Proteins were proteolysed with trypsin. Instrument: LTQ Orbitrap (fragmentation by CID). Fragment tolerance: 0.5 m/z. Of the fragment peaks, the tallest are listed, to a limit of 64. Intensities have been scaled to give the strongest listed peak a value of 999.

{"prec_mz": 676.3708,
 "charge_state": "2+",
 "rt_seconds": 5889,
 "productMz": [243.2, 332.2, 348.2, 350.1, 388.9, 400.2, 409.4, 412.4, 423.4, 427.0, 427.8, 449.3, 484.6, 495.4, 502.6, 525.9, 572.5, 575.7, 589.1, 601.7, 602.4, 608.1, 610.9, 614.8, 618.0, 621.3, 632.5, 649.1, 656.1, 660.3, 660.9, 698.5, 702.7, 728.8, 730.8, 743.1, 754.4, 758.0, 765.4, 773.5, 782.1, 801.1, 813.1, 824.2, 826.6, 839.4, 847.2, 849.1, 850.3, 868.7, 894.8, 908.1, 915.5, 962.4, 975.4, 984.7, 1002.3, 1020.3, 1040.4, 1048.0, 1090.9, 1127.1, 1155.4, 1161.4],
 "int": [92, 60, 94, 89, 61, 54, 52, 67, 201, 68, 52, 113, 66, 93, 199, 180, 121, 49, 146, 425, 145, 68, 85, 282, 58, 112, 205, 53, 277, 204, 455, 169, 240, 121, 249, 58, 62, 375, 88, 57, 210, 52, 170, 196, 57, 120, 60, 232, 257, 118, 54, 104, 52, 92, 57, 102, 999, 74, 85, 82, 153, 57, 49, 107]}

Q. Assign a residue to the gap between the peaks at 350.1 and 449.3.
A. Observed difference: 99.2. Matching residue: valine (V). Residue mass: 99.1.

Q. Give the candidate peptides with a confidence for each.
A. FALGLSGGSLVSML [fairly confident, 95%]

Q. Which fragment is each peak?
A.
ion	m/z
y3	350.1
y4	449.3
y6	649.1
y9	850.3
y11	1020.3
b3	332.2
b4	388.9
b6	589.1
b11	1002.3

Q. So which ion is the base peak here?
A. Peak m/z 1002.3 -> b11: the first 11 residues (FALGLSGGSLV), charge 1+.

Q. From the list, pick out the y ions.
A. y3, y4, y6, y9 and y11.